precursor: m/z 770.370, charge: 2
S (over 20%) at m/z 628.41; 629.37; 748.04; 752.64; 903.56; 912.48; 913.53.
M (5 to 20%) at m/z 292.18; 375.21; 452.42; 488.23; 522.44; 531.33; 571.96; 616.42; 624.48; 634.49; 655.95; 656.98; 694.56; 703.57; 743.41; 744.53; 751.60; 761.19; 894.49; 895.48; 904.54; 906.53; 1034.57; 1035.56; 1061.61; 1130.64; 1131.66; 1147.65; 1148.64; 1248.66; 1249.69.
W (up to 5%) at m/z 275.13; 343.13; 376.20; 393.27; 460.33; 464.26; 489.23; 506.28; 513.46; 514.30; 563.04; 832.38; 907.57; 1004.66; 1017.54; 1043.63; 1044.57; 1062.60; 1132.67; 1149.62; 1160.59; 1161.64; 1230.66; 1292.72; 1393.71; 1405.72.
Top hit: YQTIQYDPPE[+57.0215]TK
ID confidence: 70%
Other candidates: none
Peak annotations: y4 (531.33) | y5 (628.41) | y6 (743.41) | y7 (906.53) | y8 (1034.57) | y9 (1147.65) | y10 (1248.66) | b2 (292.18) | b3 (393.27) | b4 (506.28) | b5 (634.49) | b7 (912.48) | b10 (1292.72) | b11 (1393.71) | y4-H2O (513.46) | y4-NH3 (514.30) | y8-NH3 (1017.54) | y9-NH3 (1130.64) | y10-H2O (1230.66) | b2-NH3 (275.13) | b3-H2O (375.21) | b4-H2O (488.23) | b5-H2O (616.42) | b7-H2O (894.49) | precursor-H2O^2 (761.19) | y5 M+1 (629.37) | y6 M+1 (744.53) | y7 M+1 (907.57) | b7 M+1 (913.53) | y8 M+1 (1035.56) | y9-NH3 M+1 (1131.66) | y10 M+1 (1249.69)

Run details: The sample was prepared from Saccharomyces cerevisiae. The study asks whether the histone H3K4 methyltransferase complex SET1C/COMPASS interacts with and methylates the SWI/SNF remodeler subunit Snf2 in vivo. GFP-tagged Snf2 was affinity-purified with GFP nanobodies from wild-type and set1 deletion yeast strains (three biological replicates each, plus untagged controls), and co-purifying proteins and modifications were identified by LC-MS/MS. Sample conditions: material: Snf2-GFP affinity purification; extract: GFP nanobody pull-down, in-gel trypsin digest. Digestion was done with trypsin. For these measurements the instrument was Orbitrap Fusion. Fragment tolerance: 0.5 m/z.